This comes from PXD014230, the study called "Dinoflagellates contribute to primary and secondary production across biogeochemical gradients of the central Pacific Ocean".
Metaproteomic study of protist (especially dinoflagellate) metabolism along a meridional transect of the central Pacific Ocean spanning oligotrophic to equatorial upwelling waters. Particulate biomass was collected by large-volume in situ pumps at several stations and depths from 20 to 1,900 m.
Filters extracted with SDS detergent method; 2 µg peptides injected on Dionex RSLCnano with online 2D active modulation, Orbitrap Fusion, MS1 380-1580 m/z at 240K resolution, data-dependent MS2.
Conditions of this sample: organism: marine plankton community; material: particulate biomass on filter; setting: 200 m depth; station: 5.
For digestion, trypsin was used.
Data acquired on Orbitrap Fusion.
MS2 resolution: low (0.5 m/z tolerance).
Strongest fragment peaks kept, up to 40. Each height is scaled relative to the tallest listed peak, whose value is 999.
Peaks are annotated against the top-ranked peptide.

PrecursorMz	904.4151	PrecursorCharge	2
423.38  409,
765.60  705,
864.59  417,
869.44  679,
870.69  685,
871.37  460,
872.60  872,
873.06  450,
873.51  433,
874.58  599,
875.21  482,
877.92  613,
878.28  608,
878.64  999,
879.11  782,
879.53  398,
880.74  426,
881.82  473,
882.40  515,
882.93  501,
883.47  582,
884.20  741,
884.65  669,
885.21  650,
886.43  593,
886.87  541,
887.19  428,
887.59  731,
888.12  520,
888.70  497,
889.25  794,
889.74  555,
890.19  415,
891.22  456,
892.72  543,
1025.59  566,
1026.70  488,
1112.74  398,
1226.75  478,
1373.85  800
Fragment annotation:
mz,ion
423.38,y3
765.60,y6
878.64,y7
1025.59,y8
1112.74,y9
1226.75,y10
1373.85,y11
Possible peptides: {"SM[Oxidation]SIM[Oxidation]NSFINDIFEK": "very high, 99%"}
Modified residues: oxidation on M2 and oxidation on M5 | Elemental formula: C78H122N18O27S2 | Error: -0.7 ppm | Bond coverage: 7 of 14 | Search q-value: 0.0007 | Measured neutral mass: 1806.816 Da | Residues whose order the peaks leave open: S1-I4, N10-I12, F13-K15